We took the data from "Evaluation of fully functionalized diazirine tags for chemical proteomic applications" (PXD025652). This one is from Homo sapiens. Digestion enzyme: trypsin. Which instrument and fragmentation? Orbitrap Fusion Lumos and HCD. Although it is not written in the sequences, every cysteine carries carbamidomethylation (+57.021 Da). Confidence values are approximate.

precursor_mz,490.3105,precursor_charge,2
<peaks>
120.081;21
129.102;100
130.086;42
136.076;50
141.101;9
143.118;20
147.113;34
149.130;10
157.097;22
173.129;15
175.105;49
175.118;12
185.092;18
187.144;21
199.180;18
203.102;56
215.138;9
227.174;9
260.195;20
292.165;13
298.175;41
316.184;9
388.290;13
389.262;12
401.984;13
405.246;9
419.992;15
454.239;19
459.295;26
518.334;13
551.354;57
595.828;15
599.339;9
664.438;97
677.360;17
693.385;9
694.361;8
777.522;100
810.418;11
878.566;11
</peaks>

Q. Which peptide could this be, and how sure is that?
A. TTILYKLK
Estimated confidence: 95%
Next best: TTLLYKLK 5%
Leucine and isoleucine cannot be told apart here.

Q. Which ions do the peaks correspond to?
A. 129.102 (y1-H2O), 130.086 (y1-NH3), 136.076 (imm. Y), 147.113 (y1), 175.105 (a2), 185.092 (b2-H2O), 187.144 (internal TI-CO), 199.180 (internal IL-CO), 203.102 (b2), 215.138 (internal TI), 227.174 (internal IL), 260.195 (y2), 292.165 (internal YK), 298.175 (b3-H2O), 316.184 (b3), 388.290 (y3), 389.262 (y6 2+), 405.246 (internal LYK), 518.334 (internal ILYK), 551.354 (y4), 664.438 (y5), 777.522 (y6), 878.566 (y7)